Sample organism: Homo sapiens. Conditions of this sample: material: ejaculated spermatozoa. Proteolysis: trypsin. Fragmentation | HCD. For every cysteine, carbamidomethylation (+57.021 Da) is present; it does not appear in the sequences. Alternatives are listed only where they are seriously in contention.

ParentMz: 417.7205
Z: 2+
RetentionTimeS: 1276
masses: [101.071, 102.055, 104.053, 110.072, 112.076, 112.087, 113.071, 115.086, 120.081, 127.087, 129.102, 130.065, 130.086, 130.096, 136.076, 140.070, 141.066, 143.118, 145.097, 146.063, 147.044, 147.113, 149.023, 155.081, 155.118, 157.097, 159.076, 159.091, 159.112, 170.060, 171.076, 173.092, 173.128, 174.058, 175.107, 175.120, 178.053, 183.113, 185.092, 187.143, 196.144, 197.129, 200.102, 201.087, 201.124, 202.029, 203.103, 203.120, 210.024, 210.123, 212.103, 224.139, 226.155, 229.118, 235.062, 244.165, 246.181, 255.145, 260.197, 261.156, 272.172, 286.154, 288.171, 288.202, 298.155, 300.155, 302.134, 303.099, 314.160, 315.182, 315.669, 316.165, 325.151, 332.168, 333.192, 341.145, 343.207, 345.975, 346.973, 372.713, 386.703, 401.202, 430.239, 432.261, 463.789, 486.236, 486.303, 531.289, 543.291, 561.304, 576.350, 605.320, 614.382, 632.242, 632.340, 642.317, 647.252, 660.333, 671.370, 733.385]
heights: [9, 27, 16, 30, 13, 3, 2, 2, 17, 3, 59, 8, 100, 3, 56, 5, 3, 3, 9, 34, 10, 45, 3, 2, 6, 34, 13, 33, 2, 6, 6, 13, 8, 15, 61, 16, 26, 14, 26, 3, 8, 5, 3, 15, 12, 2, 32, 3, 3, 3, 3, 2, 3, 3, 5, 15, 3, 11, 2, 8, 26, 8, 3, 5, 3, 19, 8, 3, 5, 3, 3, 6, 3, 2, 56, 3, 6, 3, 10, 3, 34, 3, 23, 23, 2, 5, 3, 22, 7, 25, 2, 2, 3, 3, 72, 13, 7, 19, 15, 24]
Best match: TTAEVWK 0.99
PTMs: none
Chemical formula: C38H59N9O12
Calculated mass: 833.4283 Da
Bonds covered: 6 of 6
Protein: Leucine-rich repeat-containing protein 51 (LRRC51, Q96E66)
Protein positions: 170-176
Organism: Homo sapiens
Precursor neutral mass: 833.426 Da
Order not shown by the fragments: none
Peak identities:
102.055  immonium E
129.102  y1-H2O
130.086  y1-NH3
147.113  y1
159.091  immonium W
175.107  a2
185.092  b2-H2O
203.103  b2
300.155  int(AEV)
302.134  int(TAE)
315.182  y2-H2O
316.165  y2-NH3
333.192  y2
401.202  int(TAEV)
432.261  y3
486.236  int(AEVW)
543.291  y4-H2O
561.304  y4
632.340  y5
733.385  y6